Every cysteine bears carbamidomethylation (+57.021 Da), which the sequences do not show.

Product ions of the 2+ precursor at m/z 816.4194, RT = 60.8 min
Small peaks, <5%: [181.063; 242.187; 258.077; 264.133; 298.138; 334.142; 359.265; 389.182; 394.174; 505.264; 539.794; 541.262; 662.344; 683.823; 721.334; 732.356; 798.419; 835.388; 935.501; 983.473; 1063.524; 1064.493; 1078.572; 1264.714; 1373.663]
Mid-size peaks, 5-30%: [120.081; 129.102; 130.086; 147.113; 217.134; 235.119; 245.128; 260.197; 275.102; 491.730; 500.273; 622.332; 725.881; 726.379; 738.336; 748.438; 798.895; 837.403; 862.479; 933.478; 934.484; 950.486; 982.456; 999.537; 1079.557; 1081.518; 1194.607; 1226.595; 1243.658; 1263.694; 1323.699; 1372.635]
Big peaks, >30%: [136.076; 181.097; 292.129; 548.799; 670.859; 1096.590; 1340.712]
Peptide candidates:
- YQPFPHNQNFVLK (prob. 99%)
Modifications: none
Formula: C78H110N20O19
Calculated mass: 1630.8256 Da
Precursor mass error: -0.8 ppm
Cleavages seen: 9 of 12
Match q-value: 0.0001
Residues whose order the peaks leave open: Y1-Q2, Q8-F10
Interpreted peaks: y9(2+) 548.799; imm Y 136.076; y9 1096.590; b2 292.129; y11(2+) 670.859; y11 1340.712; int(PF-CO) 217.134; b2-NH3 275.102; y2 260.197; int(PF) 245.128; y1 147.113; y7 862.479; y8(2+) 500.273; y1-H2O 129.102; y12-NH3(2+) 726.379; y8 999.537; imm F 120.081; y1-NH3 130.086; y10(2+) 622.332; int(PH) 235.119; int(PHNQNF) 738.336; y10 1243.658; y9-NH3 1079.557; y6 748.438; b11 1372.635; b3 389.182; a2 264.133; y11-NH3(2+) 662.344; y3 359.265; y2-H2O 242.187

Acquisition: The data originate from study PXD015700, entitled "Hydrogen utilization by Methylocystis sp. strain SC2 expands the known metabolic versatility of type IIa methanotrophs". The sample was obtained from Methylocystis hydrogenophila. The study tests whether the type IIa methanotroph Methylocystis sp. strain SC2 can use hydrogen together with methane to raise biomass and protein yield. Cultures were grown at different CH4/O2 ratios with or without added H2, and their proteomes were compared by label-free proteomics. Cell pellets lysed by sonication in 2% sodium deoxycholate with TCEP at 95 °C, alkylated with iodoacetamide, digested with LysC and trypsin, SDC removed with TFA, C18 desalted; label-free LC-MS/MS on Q Exactive. Recorded for this sample: strain: SC2; material: cells. The peptides result from digestion with trypsin. Which instrument? Q Exactive.